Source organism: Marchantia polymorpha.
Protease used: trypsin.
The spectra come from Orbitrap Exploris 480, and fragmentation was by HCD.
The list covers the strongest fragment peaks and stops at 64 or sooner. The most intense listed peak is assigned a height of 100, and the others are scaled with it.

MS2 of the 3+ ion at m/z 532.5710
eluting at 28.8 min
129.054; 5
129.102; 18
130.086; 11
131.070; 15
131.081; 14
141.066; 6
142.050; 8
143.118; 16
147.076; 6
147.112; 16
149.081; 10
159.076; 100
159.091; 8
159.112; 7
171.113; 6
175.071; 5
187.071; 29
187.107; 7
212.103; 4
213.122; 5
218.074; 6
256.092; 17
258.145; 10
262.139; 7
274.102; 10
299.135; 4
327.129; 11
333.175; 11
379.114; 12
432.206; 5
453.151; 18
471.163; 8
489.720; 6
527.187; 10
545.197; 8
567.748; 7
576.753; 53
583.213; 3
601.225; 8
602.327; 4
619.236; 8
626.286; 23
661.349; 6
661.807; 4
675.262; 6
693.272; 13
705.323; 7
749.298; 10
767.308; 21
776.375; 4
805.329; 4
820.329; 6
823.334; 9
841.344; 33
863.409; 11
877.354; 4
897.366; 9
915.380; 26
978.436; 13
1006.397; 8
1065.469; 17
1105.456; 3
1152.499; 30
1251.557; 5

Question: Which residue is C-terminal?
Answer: Lysine, K.

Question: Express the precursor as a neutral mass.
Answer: 1594.691 Da, obtained as 3 × (m/z − 1.00728).

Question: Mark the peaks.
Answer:
| m/z | ion |
|---|---|
| 147.11 | y1+ +K |
| 262.14 | y2+ +D |
| 333.18 | y3+ +A |
| 661.35 | y6+ +KAE |
| 776.38 | y7+ +D |
| 863.41 | y8+ +S |
| 432.21 | y8++ |
| 978.44 | y9+ +D |
| 489.72 | y9++ |
| 1065.47 | y10+ +S |
| 1152.50 | y11+ +S |
| 576.75 | y11++ |
| 1251.56 | y12+ +V |
| 626.29 | y12++ |
| 661.81 | y13++ +A |
| 705.32 | y14++ +S |
| 187.07 | b2+ +N[Deamidated]A |
| 274.10 | b3+ +S |
| 820.33 | b9+ |
| 567.75 | b12++ +DKA |
| 129.10 | y1-H2O+ |
| 130.09 | y1-NH3+ |
| 256.09 | b3-H2O+ |
| 327.13 | b4-H2O+ |
| 159.08 | a2+ |
| 143.12 | AV-CO internal |
| 147.08 | SS-CO internal |
| 159.11 | VS-CO internal |
| 171.11 | AV internal |
| 175.07 | SS internal |
| 187.11 | VS internal |
| 258.15 | SAV internal |

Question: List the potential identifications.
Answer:
#1 N[Deamidated]ASAVSSDSDKAEADK 98%

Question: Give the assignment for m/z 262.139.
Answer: The signal at m/z 262.139 is annotated y2+: the last 2 residues (DK), charge 1+.

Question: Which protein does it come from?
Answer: Clu domain-containing protein (Mp_6g08800, A0AAF6BQ08), residues 942 to 957.